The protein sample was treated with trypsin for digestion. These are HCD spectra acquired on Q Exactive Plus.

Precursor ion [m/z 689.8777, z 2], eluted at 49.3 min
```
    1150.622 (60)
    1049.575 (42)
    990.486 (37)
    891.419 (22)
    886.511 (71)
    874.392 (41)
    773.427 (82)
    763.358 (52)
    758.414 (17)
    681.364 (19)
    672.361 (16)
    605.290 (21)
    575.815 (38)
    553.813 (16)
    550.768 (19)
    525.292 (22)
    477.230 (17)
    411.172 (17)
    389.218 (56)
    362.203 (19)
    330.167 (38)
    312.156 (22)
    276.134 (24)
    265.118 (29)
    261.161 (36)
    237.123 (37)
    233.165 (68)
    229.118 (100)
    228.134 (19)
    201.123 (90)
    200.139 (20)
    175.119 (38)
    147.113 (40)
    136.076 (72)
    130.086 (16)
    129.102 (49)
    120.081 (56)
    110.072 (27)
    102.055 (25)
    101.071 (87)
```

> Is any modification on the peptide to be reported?
Modifications to report: none.

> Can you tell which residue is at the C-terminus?
Lysine (K)

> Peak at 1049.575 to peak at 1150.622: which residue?
Peak-to-peak difference 101.047; matches threonine (T), residue mass 101.048.

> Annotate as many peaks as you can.
229.12 [b2], 201.12 [a2], 773.43 [y6], 136.08 [immonium Y], 886.51 [y7], 1150.62 [y9], 129.10 [y1-H2O], 1049.58 [y8], 147.11 [y1], 330.17 [b3], 575.82 [y9 2+], 237.12 [internal TY-CO], 265.12 [internal TY], 102.06 [immonium E], 525.29 [y8 2+], 312.16 [b3-H2O], 200.14 [internal LN-CO], 228.13 [internal LN], 130.09 [y1-NH3]

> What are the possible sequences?
1. VETYLNENLRK: probable, 90%